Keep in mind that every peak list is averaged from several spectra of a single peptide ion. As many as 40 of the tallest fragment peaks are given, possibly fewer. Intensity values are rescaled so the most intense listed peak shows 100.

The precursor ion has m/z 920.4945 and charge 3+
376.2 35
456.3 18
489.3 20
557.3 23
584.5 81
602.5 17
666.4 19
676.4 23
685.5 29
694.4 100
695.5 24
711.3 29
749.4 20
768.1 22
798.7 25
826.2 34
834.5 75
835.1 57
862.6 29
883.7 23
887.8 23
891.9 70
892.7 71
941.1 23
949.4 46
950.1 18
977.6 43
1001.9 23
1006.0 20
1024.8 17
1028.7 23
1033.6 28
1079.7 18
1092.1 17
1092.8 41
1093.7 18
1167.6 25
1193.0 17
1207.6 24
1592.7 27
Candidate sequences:
1) (+229.16)-IITHPNFN(+0.98)GNTLDN(+0.98)DIM(+15.99)LIK(+229.16) (prob. 0.85)
2) (+229.16)-IITHPN(+0.98)FNGNTLDN(+0.98)DIM(+15.99)LIK(+229.16) (prob. 0.10)
Same sequence; the site is what is uncertain.
Mods: a TMT 6/10/11-plex tag on the N-terminus, deamidation on N8, deamidation on N14, oxidation on M17 and a TMT 6/10/11-plex tag on K20
Monoisotopic mass: 2758.4617 Da
Fragment assignments for the first candidate: 376.2 is y1+, 456.3 is b2+, 489.3 is y2+, 557.3 is b3+, 584.5 is b8++, 602.5 is y3+, 666.4 is a4+, 676.4 is b4-H2O+, 694.4 is b4+, 695.5 is b4+ isotope, 711.3 is y10++ or b11-H2O++, 749.4 is y4+, 768.1 is b12-H2O++ or y11++, 834.5 is b13++, 862.6 is y5+, 891.9 is b14++, 949.4 is b15++, 977.6 is y6+, 1006.0 is b16++, 1033.6 is y16++, 1079.7 is b17++, 1092.8 is y7+, 1093.7 is y7+ isotope, 1167.6 is b8+, 1193.0 is b19++, 1207.6 is y8+, 1592.7 is y12+

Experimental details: Origin (species): Zea mays. Fragmented using CID. MS2 resolution: low (0.5 m/z tolerance).